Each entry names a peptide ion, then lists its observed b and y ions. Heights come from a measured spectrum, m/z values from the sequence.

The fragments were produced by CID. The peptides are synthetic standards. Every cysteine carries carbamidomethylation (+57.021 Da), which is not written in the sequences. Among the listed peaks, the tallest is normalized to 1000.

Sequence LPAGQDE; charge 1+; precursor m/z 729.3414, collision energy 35
- 211.144, 60 [b2]
- 263.087, 140 [y2]
- 282.181, 100 [b3]
- 339.203, 50 [b4]
- 448.167, 120 [y4]
- 467.261, 400 [b5]
- 519.205, 130 [y5]
- 582.288, 760 [b6]
- 616.257, 1000 [y6]

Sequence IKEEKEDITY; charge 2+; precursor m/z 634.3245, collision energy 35
- 182.081, 30 [y1]
- 242.186, 150 [b2]
- 283.129, 360 [y2]
- 371.229, 110 [b3]
- 396.213, 30 [y3]
- 436.722, 20 [b7^2]
- 493.264, 90 [b8^2]
- 500.271, 120 [b4]
- 511.240, 40 [y4]
- 543.787, 1000 [b9^2]
- 577.782, 470 [y9^2]
- 628.366, 30 [b5]
- 757.409, 60 [b6]
- 768.377, 110 [y6]
- 872.436, 160 [b7]
- 897.420, 160 [y7]
- 985.520, 590 [b8]
- 1026.463, 770 [y8]
- 1086.568, 110 [b9]
- 1154.558, 20 [y9]

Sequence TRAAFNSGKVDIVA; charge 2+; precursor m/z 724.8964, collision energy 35
- 258.156, 30 [b2]
- 329.193, 30 [b3]
- 351.213, 10 [y7^2]
- 400.230, 100 [b4]
- 451.751, 20 [y9^2]
- 467.249, 40 [b9^2]
- 516.303, 10 [y5]
- 516.783, 230 [b10^2]
- 525.285, 30 [y10^2]
- 547.299, 180 [b5]
- 560.803, 20 [y11^2]
- 574.296, 320 [b11^2]
- 596.322, 20 [y12^2]
- 630.838, 600 [b12^2]
- 644.398, 140 [y6]
- 661.342, 210 [b6]
- 674.373, 20 [y13^2]
- 680.373, 1000 [b13^2]
- 701.419, 80 [y7]
- 748.374, 130 [b7]
- 788.451, 30 [y8]
- 805.395, 140 [b8]
- 902.494, 30 [y9]
- 933.490, 190 [b9]
- 1032.558, 150 [b10]
- 1049.563, 30 [y10]
- 1120.600, 10 [y11]
- 1147.585, 70 [b11]
- 1191.637, 20 [y12]
- 1260.670, 20 [b12]

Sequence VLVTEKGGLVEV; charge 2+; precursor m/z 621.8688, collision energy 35
- 213.160, 100 [b2]
- 247.129, 70 [y2]
- 312.228, 60 [b3]
- 346.197, 30 [y3]
- 413.276, 30 [b4]
- 449.274, 20 [b9^2]
- 459.281, 20 [y4]
- 498.808, 60 [b10^2]
- 515.793, 110 [y10^2]
- 516.303, 20 [y5]
- 542.318, 70 [b5]
- 563.329, 1000 [b11^2]
- 572.335, 30 [y11^2]
- 573.324, 110 [y6]
- 670.413, 50 [b6]
- 701.419, 70 [y7]
- 727.435, 20 [b7]
- 784.456, 40 [b8]
- 830.462, 80 [y8]
- 897.540, 90 [b9]
- 931.509, 220 [y9]
- 996.609, 290 [b10]
- 1030.578, 240 [y10]
- 1125.651, 30 [b11]

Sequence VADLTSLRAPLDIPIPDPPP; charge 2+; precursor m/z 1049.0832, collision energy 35
- 310.176, 410 [y3]
- 425.203, 10 [y4]
- 512.793, 10 [b10^2]
- 522.256, 400 [y5]
- 635.340, 40 [y6]
- 683.390, 20 [b13^2]
- 699.393, 20 [y13^2]
- 732.393, 850 [y7]
- 845.477, 190 [y8]
- 856.489, 250 [b8]
- 927.526, 260 [b9]
- 943.025, 130 [b18^2]
- 960.504, 50 [y9]
- 964.030, 20 [y18^2]
- 991.552, 130 [b19^2]
- 1024.579, 20 [b10]
- 1073.588, 20 [y10]
- 1137.663, 80 [b11]
- 1170.641, 150 [y11]
- 1241.678, 100 [y12]
- 1252.690, 120 [b12]
- 1365.774, 910 [b13]
- 1397.779, 20 [y13]
- 1510.863, 40 [y14]
- 1575.911, 1000 [b15]
- 1787.990, 410 [b17]

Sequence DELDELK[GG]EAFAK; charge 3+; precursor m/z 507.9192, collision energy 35
- 183.113, 20 [y3^2]
- 218.150, 40 [y2]
- 245.077, 250 [b2]
- 358.161, 80 [b3]
- 365.218, 100 [y3]
- 404.222, 430 [y6^2]
- 436.255, 160 [y4]
- 460.764, 120 [y7^2]
- 473.188, 70 [b4]
- 479.230, 410 [b7^2]
- 525.285, 70 [y8^2]
- 543.751, 30 [b8^2]
- 565.298, 390 [y5]
- 579.270, 30 [b9^2]
- 582.798, 500 [y9^2]
- 602.230, 70 [b5]
- 639.340, 1000 [y10^2]
- 652.804, 40 [b10^2]
- 688.322, 70 [b11^2]
- 703.862, 170 [y11^2]
- 715.314, 100 [b6]
- 807.436, 40 [y6]